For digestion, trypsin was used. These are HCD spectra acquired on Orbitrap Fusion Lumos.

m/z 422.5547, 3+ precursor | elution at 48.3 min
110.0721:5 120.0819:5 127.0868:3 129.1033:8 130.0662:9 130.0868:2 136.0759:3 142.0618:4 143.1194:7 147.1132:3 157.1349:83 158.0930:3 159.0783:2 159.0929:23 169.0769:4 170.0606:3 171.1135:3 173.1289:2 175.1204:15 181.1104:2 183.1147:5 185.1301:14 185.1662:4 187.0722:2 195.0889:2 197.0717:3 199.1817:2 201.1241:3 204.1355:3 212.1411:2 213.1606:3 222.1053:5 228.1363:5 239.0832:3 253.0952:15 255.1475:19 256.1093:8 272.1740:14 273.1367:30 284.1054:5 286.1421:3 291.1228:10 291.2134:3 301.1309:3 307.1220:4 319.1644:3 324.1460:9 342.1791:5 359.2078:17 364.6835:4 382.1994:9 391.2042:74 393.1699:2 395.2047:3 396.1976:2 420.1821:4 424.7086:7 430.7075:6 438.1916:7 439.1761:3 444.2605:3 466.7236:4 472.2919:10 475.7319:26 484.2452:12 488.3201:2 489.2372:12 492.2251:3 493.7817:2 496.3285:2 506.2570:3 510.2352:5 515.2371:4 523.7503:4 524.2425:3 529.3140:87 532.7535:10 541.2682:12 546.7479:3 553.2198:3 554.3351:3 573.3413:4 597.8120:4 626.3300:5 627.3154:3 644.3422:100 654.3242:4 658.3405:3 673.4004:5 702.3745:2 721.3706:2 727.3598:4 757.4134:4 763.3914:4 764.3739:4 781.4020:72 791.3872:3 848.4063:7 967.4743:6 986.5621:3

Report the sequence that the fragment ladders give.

Precursor (3+) at m/z 422.5547: neutral mass 1264.642 Da.

y ladder, read from the C-terminal end, beginning with water plus a proton (19.018):
y1 175.1204: +156.1026 = R
y2 272.1740: +97.0536 = P
y3 359.2078: +87.0338 = S
y4 472.2919: +113.0841 = L/I
y5 529.3140: +57.0221 = G
y6 644.3422: +115.0282 = D
y7 781.4020: +137.0598 = H
y8 967.4743: +186.0723 = W
Whole peptide (MH+) minus the last y ion: 298.18 = a gap, left open

These steps get as far as [gap 298.18]WHDGLSPR, leaving the gaps open. L = Leu or Ile.

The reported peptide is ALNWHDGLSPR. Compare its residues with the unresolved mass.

ALN accounts for the 298.18 gap (calc. 298.164).
Total: 1264.631 Da calculated, 1264.642 Da from the precursor.

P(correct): 99%
Peak identities:
110.0721	immonium H
143.1194	internal GL-CO
157.1349	a2
158.0930	y1-NH3
159.0929	immonium W
171.1135	internal GL
173.1289	internal LS-CO
175.1204	y1
183.1147	internal LS-H2O
185.1301	b2
201.1241	internal LS
228.1363	y4-NH3++
253.0952	internal HD
255.1475	y2-NH3
272.1740	y2
273.1367	internal NW-CO
286.1421	internal DGL
301.1309	internal NW
324.1460	internal WH
342.1791	y3-NH3
359.2078	y3
382.1994	y7-H2O++
391.2042	y7++
438.1916	internal NWH
439.1761	internal WHD
472.2919	y4
475.7319	y8-NH3++
484.2452	y8++
529.3140	y5
532.7535	y9-NH3++
541.2682	y9++
553.2198	internal NWHD
597.8120	y10++
626.3300	y6-H2O
627.3154	y6-NH3
644.3422	y6
763.3914	y7-H2O
764.3739	y7-NH3
781.4020	y7
967.4743	y8